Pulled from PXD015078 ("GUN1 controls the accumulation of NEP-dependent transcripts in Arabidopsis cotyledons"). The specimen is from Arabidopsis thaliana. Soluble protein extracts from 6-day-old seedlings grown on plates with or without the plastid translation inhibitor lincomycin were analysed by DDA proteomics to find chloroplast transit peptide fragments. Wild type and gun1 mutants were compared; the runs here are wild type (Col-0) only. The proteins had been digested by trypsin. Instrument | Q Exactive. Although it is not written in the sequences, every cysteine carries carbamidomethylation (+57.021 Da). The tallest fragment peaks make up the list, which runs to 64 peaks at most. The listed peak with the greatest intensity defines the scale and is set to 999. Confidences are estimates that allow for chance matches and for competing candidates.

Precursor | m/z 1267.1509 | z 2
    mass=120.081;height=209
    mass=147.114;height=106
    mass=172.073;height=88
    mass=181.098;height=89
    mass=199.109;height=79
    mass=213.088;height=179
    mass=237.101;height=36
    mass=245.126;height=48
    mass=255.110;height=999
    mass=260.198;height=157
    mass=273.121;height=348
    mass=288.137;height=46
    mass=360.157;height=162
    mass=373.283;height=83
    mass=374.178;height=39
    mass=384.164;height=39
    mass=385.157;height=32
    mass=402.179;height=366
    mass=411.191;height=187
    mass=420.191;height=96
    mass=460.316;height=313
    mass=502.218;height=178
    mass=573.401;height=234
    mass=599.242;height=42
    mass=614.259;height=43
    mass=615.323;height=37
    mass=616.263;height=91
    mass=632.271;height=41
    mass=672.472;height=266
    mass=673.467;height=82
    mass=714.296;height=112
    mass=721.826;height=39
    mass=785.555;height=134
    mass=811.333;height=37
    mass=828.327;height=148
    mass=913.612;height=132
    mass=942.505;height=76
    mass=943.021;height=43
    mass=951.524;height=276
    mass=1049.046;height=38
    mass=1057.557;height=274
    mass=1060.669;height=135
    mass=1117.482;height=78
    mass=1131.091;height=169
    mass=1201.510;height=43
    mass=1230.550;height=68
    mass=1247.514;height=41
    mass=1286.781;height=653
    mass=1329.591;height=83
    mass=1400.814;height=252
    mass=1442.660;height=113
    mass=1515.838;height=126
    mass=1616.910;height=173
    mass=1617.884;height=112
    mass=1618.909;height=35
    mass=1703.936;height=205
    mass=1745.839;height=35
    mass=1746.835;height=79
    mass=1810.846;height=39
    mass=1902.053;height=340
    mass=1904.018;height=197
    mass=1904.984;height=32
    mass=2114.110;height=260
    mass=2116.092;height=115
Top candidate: NGTFPDPTSTDNPEFQIVLSIIK
Confidence in the match: very high
Mods: none; Molecular formula: C114H177N27O38; Precursor error: +4.9 ppm; From protein: Adenosylhomocysteinase 2 (SAHH2, Q9LK36); Measured neutral mass: 2532.287 Da
Assignments:
147.114: y1
260.198: y2
373.283: y3
460.316: y4
573.401: y5
672.472: y6
785.555: y7
913.612: y8
1060.669: y9
1286.781: y11
1400.814: y12
1515.838: y13
1616.910: y14
1703.936: y15
1902.053: y17
951.524: y17++
2114.110: y19
1057.557: y19++
1131.091: y20++
172.073: b2
273.121: b3
420.191: b4
632.271: b6
1247.514: b12
942.505: y17-H2O++
1049.046: y19-NH3++
255.110: b3-H2O
402.179: b4-H2O
614.259: b6-H2O
245.126: a3
181.098: PT-H2O internal
199.109: PT internal
213.088: PD internal
360.157: FPD internal
411.191: PDPT internal
502.218: PTSTD internal
616.263: PTSTDN internal
120.081: immonium F